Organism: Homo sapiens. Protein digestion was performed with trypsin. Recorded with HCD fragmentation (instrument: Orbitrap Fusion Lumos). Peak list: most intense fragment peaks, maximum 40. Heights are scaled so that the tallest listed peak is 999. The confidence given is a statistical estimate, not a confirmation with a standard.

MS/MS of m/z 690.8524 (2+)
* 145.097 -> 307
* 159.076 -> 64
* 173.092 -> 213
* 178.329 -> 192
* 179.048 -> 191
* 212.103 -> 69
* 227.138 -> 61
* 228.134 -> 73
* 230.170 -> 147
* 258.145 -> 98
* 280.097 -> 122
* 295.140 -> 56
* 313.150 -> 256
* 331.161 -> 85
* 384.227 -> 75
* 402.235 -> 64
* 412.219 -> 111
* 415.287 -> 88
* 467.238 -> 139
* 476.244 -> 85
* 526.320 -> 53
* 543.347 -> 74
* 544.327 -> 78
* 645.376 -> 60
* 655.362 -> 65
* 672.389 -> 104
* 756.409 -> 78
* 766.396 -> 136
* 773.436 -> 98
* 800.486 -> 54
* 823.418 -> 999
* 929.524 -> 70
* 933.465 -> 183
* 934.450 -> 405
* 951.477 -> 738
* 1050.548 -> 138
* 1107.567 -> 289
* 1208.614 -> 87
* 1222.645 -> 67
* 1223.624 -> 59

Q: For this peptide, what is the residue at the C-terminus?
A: C (cysteine).

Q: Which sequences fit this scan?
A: TATGVQGK[TMT6plex]ETC[Carbamidomethyl]
How sure: confident

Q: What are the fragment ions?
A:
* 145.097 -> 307 a2
* 159.076 -> 64 internal-TG
* 173.092 -> 213 b2
* 178.329 -> 192 unknown
* 179.048 -> 191 y1
* 212.103 -> 69 unknown
* 227.138 -> 61 unknown
* 228.134 -> 73 internal-VQ
* 230.170 -> 147 whole tag
* 258.145 -> 98 internal-TGV
* 280.097 -> 122 y2
* 295.140 -> 56 unknown
* 313.150 -> 256 b4-H2O
* 331.161 -> 85 b4
* 384.227 -> 75 unknown
* 402.235 -> 64 unknown
* 412.219 -> 111 unknown
* 415.287 -> 88 internal-GK[TMT6plex]
* 467.238 -> 139 y6-H2O++
* 476.244 -> 85 y6++
* 526.320 -> 53 internal-GK[TMT6plex]E-H2O
* 543.347 -> 74 internal-QGK[TMT6plex]
* 544.327 -> 78 internal-GK[TMT6plex]E
* 645.376 -> 60 internal-GK[TMT6plex]ET
* 655.362 -> 65 unknown
* 672.389 -> 104 internal-QGK[TMT6plex]E
* 756.409 -> 78 unknown
* 766.396 -> 136 y4
* 773.436 -> 98 unknown
* 800.486 -> 54 unknown
* 823.418 -> 999 y5
* 929.524 -> 70 unknown
* 933.465 -> 183 y6-H2O
* 934.450 -> 405 y6-NH3
* 951.477 -> 738 y6
* 1050.548 -> 138 y7
* 1107.567 -> 289 y8
* 1208.614 -> 87 y9
* 1222.645 -> 67 unknown
* 1223.624 -> 59 unknown

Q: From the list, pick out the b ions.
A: b2 and b4.

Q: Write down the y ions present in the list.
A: y1, y2, y4, y5, y6, y7, y8 and y9.

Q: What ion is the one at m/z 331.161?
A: The ion b4 gives the peak at m/z 331.161; it corresponds to the first 4 residues (TATG), charge 1+.

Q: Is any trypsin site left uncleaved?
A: 1 in total, after K8.